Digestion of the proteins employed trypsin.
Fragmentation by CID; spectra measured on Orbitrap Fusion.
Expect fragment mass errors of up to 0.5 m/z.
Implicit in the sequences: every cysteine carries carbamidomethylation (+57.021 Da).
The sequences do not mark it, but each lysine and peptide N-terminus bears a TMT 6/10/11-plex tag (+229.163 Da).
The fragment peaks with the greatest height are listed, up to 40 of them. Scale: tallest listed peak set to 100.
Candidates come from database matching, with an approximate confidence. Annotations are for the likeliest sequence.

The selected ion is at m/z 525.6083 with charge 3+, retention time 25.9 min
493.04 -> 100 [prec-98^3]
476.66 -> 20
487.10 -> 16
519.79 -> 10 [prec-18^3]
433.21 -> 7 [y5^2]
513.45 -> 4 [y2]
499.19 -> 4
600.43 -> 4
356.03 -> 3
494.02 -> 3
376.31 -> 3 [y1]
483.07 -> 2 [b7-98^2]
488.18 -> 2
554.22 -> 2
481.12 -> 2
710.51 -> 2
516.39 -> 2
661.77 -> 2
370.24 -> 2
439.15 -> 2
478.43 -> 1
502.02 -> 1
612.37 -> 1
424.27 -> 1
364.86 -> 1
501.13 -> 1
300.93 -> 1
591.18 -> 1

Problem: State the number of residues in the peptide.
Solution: Number of residues: 9.

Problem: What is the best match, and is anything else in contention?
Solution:
#1 AS(ph)LEHQSHK	0.99

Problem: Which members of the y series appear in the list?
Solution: y1, y2 and y5.

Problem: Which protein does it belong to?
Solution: Osteopontin (Spp1, P10923), residues 249 to 257.

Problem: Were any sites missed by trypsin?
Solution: Missed cleavages: none.